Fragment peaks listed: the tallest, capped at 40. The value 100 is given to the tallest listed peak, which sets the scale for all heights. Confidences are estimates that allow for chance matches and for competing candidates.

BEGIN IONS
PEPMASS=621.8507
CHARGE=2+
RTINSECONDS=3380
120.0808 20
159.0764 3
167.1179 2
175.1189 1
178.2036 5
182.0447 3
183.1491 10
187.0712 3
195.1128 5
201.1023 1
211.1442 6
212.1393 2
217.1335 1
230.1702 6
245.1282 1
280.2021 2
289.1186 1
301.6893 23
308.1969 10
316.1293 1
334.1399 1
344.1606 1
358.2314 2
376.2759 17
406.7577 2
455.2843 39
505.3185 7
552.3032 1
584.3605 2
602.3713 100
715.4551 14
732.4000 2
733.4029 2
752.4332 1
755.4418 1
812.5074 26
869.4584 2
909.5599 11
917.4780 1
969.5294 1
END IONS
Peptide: DAFPPLPEK[+229.1629] (0.99)
Modified residues: a TMT 6/10/11-plex tag on K9
Chemical formula: C56[13C]4H92N11[15N]O16
Monoisotopic mass: 1241.6859 Da
Bond coverage: 7 of 8
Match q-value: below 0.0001
Taxon: Mus musculus
Fragment annotation: {"602.3713": "y3", "455.2843": "y6^2+", "812.5074": "y5", "120.0808": "immonium F", "376.2759": "y1", "715.4551": "y4", "909.5599": "y6", "183.1491": "int PL-CO", "308.1969": "int PPL", "505.3185": "y2", "230.1702": "tag ion", "211.1442": "int PL", "195.1128": "int PP", "187.0712": "b2", "159.0764": "a2", "167.1179": "int PP-CO", "358.2314": "y4^2+", "406.7577": "y5^2+", "584.3605": "y3-H2O", "334.1399": "b3", "217.1335": "int FP-CO", "316.1293": "b3-H2O", "245.1282": "int FP"}

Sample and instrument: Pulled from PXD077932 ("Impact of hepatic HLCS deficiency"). Organism: Mus musculus. Digest: trypsin. For these measurements the instrument was Orbitrap Fusion Lumos and fragmentation was done by HCD.